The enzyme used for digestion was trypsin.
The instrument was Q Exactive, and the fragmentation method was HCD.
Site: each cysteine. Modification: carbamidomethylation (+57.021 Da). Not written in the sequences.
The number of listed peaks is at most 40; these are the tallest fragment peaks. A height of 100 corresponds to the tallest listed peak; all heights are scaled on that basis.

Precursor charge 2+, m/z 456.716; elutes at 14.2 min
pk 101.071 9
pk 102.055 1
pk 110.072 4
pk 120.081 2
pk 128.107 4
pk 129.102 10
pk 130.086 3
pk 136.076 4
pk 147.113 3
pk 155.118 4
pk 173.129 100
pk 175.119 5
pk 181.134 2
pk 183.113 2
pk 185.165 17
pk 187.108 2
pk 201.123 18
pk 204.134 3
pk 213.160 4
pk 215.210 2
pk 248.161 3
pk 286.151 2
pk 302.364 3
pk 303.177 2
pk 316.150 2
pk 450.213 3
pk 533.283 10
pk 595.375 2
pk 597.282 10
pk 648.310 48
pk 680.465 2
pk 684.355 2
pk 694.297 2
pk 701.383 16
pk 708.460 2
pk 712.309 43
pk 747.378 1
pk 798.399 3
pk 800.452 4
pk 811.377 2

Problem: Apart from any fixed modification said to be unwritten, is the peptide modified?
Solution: Modified: yes (oxidation on M5).

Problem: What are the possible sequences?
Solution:
#1 TVDFM[Oxidation]QR - 99%

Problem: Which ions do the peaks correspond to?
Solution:
a2: 173.129
y5-CH4SO: 648.310
y5: 712.309
b2: 201.123
y4-CH4SO: 533.283
y4: 597.282
imm. Q: 101.071
y1: 175.119
y3: 450.213
y2: 303.177
b3: 316.150
imm. F: 120.081
b2-H2O: 183.113
y6: 811.377
y2-NH3: 286.151
y5-H2O: 694.297
y6-CH4SO: 747.378

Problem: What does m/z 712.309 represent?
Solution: The ion y5 accounts for m/z 712.309: the last 5 residues (DFMQR), charge 1+.

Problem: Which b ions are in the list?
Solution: b2 and b3.

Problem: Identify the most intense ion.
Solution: m/z 173.129, ion a2, the first 2 residues (TV), charge 1+, minus CO.

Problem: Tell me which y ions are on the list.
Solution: y1, y2, y3, y4, y5 and y6.